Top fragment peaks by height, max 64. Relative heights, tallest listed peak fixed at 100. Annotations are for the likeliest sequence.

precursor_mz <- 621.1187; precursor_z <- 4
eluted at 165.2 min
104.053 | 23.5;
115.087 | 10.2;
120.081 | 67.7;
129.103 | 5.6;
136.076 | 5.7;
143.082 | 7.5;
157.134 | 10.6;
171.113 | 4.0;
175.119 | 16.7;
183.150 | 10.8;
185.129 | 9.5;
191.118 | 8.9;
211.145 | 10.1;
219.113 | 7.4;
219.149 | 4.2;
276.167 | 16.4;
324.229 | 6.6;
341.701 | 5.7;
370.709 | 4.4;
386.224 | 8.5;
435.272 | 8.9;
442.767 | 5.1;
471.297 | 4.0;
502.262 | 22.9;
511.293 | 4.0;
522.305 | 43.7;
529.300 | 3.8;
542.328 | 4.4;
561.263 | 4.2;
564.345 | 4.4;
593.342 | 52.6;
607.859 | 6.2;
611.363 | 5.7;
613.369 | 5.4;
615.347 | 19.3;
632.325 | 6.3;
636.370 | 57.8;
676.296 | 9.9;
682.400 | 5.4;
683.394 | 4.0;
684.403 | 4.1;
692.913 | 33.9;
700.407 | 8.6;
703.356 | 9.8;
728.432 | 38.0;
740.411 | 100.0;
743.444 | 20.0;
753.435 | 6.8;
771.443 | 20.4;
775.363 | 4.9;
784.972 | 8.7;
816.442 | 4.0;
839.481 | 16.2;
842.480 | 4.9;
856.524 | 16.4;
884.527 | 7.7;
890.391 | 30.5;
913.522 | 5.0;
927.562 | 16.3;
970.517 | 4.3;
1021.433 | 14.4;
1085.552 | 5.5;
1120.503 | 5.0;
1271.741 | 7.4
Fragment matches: 175.119 -> y1; 276.167 -> y2; 502.262 -> y4; 615.347 -> y5; 743.444 -> y6; 856.524 -> y7; 927.562 -> y8; 564.345 -> y10++; 607.859 -> y11++; 1271.741 -> y12; 636.370 -> y12++; 692.913 -> y13++; 728.432 -> y14++; 784.972 -> y15++; 143.082 -> b2; 613.369 -> b6; 684.403 -> b7; 771.443 -> b8; 842.480 -> b9; 913.522 -> b10; 753.435 -> b8-H2O; 115.087 -> a2; 157.134 -> int(AL-CO); 171.113 -> int(LG); 183.150 -> int(PI-CO); 185.129 -> int(AL); 191.118 -> int(FA-CO); 211.145 -> int(PI); 219.113 -> int(FA); 324.229 -> int(PIL); 471.297 -> int(PILF); 120.081 -> Imm-F
Candidate sequences: {"AAPILFASAALALGSSLALKLPETR": "almost certain"}
PTMs: none
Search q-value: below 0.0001
Protein: Synaptic vesicle glycoprotein 2A (SV2A, Q7L0J3)
Position in protein: 713-737
Taxon: Homo sapiens
Residues the ladder does not order: P3-F6, S16-L17, P22-E23
Further peaks fit a co-eluting peptide: FGVEQDVDMVFASFIR (3+, m/z 620.64): 435.272 -> y3; 522.305 -> y4; 593.342 -> y5; 676.296 -> b6; 740.411 -> y6; 775.363 -> b7; 839.481 -> y7; 890.391 -> b8; 970.517 -> y8; 1021.433 -> b9; 1085.552 -> y9; 1120.503 -> b10

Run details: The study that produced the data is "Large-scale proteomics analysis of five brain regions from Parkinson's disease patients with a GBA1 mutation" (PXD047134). Sampled organism(s): Homo sapiens. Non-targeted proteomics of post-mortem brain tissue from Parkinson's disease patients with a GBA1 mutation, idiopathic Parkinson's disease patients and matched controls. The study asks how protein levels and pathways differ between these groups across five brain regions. Sample conditions: material: brain tissue; clinical group: idiopathic Parkinson's disease. The proteins had been digested by trypsin. For these measurements the instrument was Q Exactive HF and fragmentation was done by HCD.